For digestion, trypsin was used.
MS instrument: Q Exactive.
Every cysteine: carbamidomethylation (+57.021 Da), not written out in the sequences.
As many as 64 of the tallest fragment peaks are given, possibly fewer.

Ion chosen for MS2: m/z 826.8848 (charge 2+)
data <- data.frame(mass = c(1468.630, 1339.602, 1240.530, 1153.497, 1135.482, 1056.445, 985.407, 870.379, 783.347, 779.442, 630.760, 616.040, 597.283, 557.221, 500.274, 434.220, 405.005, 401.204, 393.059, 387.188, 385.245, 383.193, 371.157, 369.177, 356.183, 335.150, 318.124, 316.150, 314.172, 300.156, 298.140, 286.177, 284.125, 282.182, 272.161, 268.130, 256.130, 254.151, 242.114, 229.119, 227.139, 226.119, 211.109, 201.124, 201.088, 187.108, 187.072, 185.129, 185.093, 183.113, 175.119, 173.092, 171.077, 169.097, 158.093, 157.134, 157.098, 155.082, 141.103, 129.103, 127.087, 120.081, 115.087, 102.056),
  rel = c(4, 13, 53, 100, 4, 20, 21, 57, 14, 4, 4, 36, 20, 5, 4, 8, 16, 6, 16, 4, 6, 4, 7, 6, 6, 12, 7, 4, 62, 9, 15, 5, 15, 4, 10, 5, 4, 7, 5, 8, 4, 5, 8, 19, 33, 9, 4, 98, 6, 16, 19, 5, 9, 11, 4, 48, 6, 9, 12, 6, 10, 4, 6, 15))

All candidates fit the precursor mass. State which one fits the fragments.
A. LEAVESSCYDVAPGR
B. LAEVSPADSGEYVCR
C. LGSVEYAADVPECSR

B

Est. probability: 99%
Assigned peaks:
m/z 102.056: Imm-E
m/z 141.103: int(PA-CO)
m/z 157.098: int(SP-CO)
m/z 157.134: a2
m/z 158.093: y1-NH3
m/z 169.097: int(PA)
m/z 173.092: int(AE-CO)
m/z 175.119: y1
m/z 185.093: int(SP)
m/z 185.129: b2
m/z 187.072: int(AD)
m/z 187.108: int(VS)
m/z 201.088: int(AE)
m/z 201.124: int(EV-CO)
m/z 211.109: int(EV-H2O)
m/z 229.119: int(EV)
m/z 256.130: int(SPA)
m/z 284.125: int(PAD)
m/z 286.177: a3
m/z 298.140: int(EVS-H2O)
m/z 300.156: int(AEV)
m/z 314.172: b3
m/z 316.150: int(EVS)
m/z 318.124: y2-NH3
m/z 335.150: y2
m/z 371.157: int(SPAD)
m/z 387.188: int(AEVS)
m/z 434.220: y3
m/z 500.274: b5
m/z 557.221: int(PADSGE)
m/z 597.283: y4
m/z 783.347: y6
m/z 870.379: y7
m/z 985.407: y8
m/z 1056.445: y9
m/z 1135.482: y10-H2O
m/z 1153.497: y10
m/z 1240.530: y11
m/z 1339.602: y12
m/z 1468.630: y13